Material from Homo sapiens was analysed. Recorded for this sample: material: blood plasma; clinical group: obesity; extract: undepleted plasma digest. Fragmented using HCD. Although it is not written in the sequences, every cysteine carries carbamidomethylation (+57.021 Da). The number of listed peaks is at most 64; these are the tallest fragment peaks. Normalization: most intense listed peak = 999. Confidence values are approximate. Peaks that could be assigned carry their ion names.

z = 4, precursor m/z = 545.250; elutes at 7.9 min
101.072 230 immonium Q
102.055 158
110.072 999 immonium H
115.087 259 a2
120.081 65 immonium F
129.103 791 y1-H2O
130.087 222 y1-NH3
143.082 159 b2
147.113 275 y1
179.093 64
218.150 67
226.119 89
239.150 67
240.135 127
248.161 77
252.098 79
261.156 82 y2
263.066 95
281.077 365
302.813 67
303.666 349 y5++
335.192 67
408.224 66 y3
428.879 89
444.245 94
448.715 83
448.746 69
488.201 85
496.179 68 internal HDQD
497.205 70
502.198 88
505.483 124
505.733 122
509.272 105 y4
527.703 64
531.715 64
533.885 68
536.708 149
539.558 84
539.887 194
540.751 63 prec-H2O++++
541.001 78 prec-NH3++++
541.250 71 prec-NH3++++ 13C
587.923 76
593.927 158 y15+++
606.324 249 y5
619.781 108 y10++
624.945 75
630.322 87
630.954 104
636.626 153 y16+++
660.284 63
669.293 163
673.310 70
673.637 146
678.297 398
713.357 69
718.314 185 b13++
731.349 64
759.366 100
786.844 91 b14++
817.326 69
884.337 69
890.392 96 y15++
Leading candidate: AAQKTDTSHHDQDHPTFNK
Posterior probability: 0.90
Lower-ranked matches: none close
Mods: none; Formula: C91H136N30O33; Monoisotopic mass: 2176.9886 Da; Cleavages seen: 10 of 18; Protein match: Alpha-1-antitrypsin (SERPINA1, P01009); Protein positions: 31-49; Protein's organism: Homo sapiens